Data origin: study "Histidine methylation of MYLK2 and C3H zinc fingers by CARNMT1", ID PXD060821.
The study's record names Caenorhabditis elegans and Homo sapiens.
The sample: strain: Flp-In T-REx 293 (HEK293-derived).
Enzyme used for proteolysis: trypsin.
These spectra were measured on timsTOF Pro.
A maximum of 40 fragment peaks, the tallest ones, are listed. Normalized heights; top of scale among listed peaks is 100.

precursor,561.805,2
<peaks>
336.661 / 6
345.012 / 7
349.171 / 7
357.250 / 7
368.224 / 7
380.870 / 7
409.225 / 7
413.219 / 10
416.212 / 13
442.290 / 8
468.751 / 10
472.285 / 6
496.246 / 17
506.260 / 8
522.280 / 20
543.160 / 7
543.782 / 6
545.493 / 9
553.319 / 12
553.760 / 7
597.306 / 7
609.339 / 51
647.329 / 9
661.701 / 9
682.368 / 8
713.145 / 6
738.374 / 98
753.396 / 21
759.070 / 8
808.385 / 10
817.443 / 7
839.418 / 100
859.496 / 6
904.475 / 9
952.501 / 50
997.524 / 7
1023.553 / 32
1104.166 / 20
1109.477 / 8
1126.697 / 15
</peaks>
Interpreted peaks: y3+ = 409.225; y4+ = 496.246; y5+ = 609.339; y6+ = 738.374; y7+ = 839.418; y8+ = 952.501; y9+ = 1023.553
Rank 1: VAITELSFSR
Estimated confidence: 90%
Modifications: none
Calculated monoisotopic mass: 1121.6081 Da
Share of listed intensity explained: 54%
Cleavages seen: 7 of 9
Protein match: Prohibitin-2 (PHB2, Q99623)
Protein positions: 182-191
Protein's organism: Homo sapiens
Observed mass: 1121.595 Da
Peptide ends: one end was not made by the enzyme
Residues whose order the peaks leave open: F8-R10